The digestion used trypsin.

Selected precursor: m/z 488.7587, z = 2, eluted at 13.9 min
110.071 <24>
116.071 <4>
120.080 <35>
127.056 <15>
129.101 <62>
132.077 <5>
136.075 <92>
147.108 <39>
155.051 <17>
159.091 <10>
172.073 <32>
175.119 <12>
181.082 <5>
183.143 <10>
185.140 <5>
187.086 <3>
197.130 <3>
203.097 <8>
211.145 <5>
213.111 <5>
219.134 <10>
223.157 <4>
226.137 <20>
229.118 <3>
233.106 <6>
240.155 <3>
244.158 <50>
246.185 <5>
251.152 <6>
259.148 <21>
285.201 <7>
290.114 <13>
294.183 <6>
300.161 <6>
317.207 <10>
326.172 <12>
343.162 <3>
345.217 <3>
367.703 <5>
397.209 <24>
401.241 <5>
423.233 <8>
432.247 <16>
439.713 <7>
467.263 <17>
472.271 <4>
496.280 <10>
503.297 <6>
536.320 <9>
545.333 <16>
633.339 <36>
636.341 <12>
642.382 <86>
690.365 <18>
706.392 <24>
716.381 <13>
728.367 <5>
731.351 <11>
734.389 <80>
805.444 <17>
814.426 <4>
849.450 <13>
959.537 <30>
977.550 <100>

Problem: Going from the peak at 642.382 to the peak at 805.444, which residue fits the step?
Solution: Observed difference: 163.062. Matching residue: tyrosine (Y). Residue mass: 163.063.

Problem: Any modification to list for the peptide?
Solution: Yes, the peptide has deamidation on N6.

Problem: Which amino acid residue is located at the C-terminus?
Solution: Lysine, written K.

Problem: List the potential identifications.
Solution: GNYPIN(deam)AVK - probable, 95%

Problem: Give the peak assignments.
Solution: {"136.075": "Imm-Y", "642.382": "y6", "172.073": "b2", "397.209": "int(PIN(deam)A)", "805.444": "y7", "545.333": "y5", "432.247": "y4", "326.172": "int(PIN(deam))", "731.351": "b7", "496.280": "int(PIN(deam)AV)", "246.185": "y2"}

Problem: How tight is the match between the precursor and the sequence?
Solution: Calculated m/z: 488.7585; error: +0.3 ppm.

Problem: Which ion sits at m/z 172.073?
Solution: m/z 172.073, ion b2, the first 2 residues (GN), charge 1+.

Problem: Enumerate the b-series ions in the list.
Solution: b2 and b7.